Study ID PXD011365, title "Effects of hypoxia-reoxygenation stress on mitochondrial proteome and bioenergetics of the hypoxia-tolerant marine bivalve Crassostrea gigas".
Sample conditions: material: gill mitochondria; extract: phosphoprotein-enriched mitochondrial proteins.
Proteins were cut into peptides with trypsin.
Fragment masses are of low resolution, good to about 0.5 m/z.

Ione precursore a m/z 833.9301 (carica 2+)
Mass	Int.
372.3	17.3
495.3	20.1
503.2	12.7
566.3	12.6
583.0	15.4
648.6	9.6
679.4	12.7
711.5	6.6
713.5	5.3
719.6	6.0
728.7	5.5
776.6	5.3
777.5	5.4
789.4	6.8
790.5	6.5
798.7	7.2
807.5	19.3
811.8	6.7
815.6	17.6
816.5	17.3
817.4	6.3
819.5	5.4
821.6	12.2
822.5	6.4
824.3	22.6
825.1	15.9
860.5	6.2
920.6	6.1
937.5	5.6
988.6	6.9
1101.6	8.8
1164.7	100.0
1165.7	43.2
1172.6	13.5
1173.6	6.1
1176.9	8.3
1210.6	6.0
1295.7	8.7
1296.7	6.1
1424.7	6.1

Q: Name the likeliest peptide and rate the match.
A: LEEMPFLQIASFNK
Reliability: 0.99

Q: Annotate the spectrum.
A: y4 = 495.3 | y5 = 566.3 | y6 = 679.4 | y7 = 807.5 | y8 = 920.6 | y10 = 1164.7 | y10(2+) = 583.0 | y11 = 1295.7 | y11(2+) = 648.6 | y12 = 1424.7 | y13(2+) = 777.5 | b3 = 372.3 | b4 = 503.2 | b7 = 860.5 | b8 = 988.6 | b9 = 1101.6 | b10 = 1172.6 | y7-18 = 789.4 | y10 13C = 1165.7 | b10 13C = 1173.6 | y11 13C = 1296.7

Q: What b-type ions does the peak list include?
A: b3, b4, b7, b8, b9 and b10.

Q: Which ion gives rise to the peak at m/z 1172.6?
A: The m/z 1172.6 peak is b10, meaning the first 10 residues (LEEMPFLQIA), charge 1+.

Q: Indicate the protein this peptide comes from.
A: Leucine-rich repeat-containing protein 23 (CGI_10025690, K1RCL9), residues 135 to 148; number of other genes with the same peptide: 2.

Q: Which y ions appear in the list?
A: y4, y5, y6, y7, y8, y10, y11, y12 and y13.